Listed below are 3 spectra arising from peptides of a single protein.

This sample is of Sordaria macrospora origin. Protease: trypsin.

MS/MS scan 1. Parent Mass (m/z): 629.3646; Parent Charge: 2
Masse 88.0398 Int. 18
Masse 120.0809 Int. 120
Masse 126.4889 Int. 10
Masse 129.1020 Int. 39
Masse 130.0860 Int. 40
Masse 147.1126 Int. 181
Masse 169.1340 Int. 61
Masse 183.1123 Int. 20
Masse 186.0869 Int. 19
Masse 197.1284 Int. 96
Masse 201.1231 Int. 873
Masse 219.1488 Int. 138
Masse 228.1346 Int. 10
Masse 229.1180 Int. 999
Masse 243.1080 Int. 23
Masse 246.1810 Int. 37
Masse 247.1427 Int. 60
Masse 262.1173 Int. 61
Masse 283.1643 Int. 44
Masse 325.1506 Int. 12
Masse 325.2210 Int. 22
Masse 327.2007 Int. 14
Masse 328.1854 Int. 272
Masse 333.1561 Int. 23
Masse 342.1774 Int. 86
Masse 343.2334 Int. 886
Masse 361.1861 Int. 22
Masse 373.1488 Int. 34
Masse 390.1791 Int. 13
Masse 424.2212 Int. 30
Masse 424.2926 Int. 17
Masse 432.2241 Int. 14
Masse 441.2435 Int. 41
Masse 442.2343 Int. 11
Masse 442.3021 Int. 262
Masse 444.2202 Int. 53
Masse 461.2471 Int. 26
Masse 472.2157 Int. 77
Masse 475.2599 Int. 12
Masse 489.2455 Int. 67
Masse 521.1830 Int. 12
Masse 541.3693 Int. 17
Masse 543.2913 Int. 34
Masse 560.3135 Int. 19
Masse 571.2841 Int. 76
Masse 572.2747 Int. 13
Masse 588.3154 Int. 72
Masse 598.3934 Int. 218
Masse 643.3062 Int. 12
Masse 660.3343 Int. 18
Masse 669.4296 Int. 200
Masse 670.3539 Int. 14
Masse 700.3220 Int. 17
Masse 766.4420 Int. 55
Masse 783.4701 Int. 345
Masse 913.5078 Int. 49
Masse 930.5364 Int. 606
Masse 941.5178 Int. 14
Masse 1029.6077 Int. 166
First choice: DLVFNAGVVPVK
Confidence: confident, 99%
Labelled peaks: {"a1": 88.0398, "imm. F": 120.0809, "y1-H2O": 129.1020, "y1-NH3": 130.0860, "y1": 147.1126, "internal VP-CO": 169.1340, "internal NA": 186.0869, "internal VP": 197.1284, "a2": 201.1231, "internal VF-CO": 219.1488, "internal AGV": 228.1346, "b2": 229.1180, "internal NAG": 243.1080, "y2": 246.1810, "internal VF": 247.1427, "internal FN": 262.1173, "y3-H2O": 325.2210, "internal AGVV": 327.2007, "b3": 328.1854, "internal FNA": 333.1561, "internal NAGV": 342.1774, "y3": 343.2334, "internal VFN": 361.1861, "internal FNAG": 390.1791, "y4-H2O": 424.2926, "internal VFNA": 432.2241, "y4": 442.3021, "y5": 541.3693, "b5-H2O": 571.2841, "b5-NH3": 572.2747, "y6": 598.3934, "b6-NH3": 643.3062, "b6": 660.3343, "y7": 669.4296, "b7-NH3": 700.3220, "y8-NH3": 766.4420, "y8": 783.4701, "y9-NH3": 913.5078, "y9": 930.5364, "y10": 1029.6077}

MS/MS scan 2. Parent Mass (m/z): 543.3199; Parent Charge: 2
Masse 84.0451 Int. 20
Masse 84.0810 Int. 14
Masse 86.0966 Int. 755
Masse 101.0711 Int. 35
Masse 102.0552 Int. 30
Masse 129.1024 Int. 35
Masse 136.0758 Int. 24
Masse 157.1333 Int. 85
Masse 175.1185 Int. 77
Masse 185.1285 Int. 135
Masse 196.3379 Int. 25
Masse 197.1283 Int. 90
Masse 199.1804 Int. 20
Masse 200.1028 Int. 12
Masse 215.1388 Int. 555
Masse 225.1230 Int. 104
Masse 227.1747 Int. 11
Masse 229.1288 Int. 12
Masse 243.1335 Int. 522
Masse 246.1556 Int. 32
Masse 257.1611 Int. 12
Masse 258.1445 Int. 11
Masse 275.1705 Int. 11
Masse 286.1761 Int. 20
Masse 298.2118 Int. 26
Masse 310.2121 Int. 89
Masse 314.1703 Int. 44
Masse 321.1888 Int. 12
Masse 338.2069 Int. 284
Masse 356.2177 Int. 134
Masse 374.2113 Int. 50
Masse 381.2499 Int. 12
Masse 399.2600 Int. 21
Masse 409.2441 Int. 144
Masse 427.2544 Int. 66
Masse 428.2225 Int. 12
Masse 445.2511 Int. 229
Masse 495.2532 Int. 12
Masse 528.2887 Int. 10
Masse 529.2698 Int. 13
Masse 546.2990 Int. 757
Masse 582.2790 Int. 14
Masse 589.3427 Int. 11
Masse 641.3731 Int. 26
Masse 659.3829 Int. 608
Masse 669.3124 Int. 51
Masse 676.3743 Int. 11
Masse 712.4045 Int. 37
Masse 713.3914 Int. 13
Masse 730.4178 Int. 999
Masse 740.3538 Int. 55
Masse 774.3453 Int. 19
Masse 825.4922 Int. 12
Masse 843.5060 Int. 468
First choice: ELIALTAQAR
Confidence: confident, 99%
Labelled peaks: {"imm. E-H2O": 84.0451, "imm. L/I": 86.0966, "imm. Q": 101.0711, "a1": 102.0552, "internal IA-CO": 157.1333, "y1": 175.1185, "internal IA": 185.1285, "internal LI-CO": 199.1804, "internal AQ": 200.1028, "a2": 215.1388, "b2-H2O": 225.1230, "internal LI": 227.1747, "y2-NH3": 229.1288, "b2": 243.1335, "y2": 246.1556, "internal ALT": 286.1761, "internal LIA": 298.2118, "y6-H2O++": 321.1888, "b3-H2O": 338.2069, "b3": 356.2177, "y3": 374.2113, "a4": 399.2600, "b4-H2O": 409.2441, "b4": 427.2544, "y4-NH3": 428.2225, "y4": 445.2511, "y5-H2O": 528.2887, "y5-NH3": 529.2698, "y5": 546.2990, "y6-H2O": 641.3731, "y6": 659.3829, "y7-H2O": 712.4045, "y7-NH3": 713.3914, "y7": 730.4178, "y8-H2O": 825.4922, "y8": 843.5060}

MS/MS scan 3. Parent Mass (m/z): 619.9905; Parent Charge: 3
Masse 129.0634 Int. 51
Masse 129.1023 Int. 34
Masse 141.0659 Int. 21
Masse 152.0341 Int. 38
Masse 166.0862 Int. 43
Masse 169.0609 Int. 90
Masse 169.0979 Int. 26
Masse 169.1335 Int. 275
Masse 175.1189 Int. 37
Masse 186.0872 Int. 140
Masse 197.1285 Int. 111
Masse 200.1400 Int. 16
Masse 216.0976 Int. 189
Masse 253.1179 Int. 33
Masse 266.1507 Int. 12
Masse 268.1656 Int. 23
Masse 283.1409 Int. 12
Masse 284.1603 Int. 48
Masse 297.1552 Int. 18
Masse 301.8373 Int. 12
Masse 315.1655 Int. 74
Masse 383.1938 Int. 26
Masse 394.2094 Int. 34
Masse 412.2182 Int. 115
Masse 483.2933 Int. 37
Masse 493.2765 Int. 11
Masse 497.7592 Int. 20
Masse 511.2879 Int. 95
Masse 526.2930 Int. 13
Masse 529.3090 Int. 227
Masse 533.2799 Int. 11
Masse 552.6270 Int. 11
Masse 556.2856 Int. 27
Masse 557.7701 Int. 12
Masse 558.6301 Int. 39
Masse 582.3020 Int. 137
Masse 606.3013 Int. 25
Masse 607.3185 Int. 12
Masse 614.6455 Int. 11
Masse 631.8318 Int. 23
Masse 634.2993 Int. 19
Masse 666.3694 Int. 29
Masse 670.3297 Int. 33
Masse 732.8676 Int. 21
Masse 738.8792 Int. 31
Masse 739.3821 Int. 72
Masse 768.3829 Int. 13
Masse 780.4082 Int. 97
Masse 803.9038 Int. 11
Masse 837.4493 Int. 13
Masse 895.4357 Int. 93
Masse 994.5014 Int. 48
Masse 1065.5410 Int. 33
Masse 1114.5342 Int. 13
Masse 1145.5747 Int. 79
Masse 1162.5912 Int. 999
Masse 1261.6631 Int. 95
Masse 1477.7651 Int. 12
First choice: GQPVSQVPAVDNHPSVAR
Confidence: confident, 99%
Labelled peaks: {"b2-NH3": 169.0609, "internal PA": 169.0979, "internal PV-CO": 169.1335, "y1": 175.1189, "b2": 186.0872, "internal PV": 197.1285, "internal SQ": 216.0976, "internal PVS-H2O": 266.1507, "internal VPA": 268.1656, "b3": 283.1409, "internal PVS": 284.1603, "internal VSQ-H2O": 297.1552, "internal VSQ": 315.1655, "internal PAVD": 383.1938, "internal QPVS": 412.2182, "y9++": 497.7592, "internal PVSQV": 511.2879, "y5": 529.3090, "y10++": 533.2799, "y6": 666.3694, "y14++": 738.8792, "y7": 780.4082, "y8": 895.4357, "y9": 994.5014, "y10": 1065.5410, "y11-NH3": 1145.5747, "y11": 1162.5912, "y12": 1261.6631}

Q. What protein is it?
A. 1-acyl-sn-glycerol-3-phosphate acyltransferase (SMACR_02256, A0A8S8ZJG2).

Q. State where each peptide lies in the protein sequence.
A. DLVFNAGVVPVK (228-239), ELIALTAQAR (268-277), GQPVSQVPAVDNHPSVAR (278-295).

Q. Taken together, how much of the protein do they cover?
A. 13%, that is 40 of 305 residues.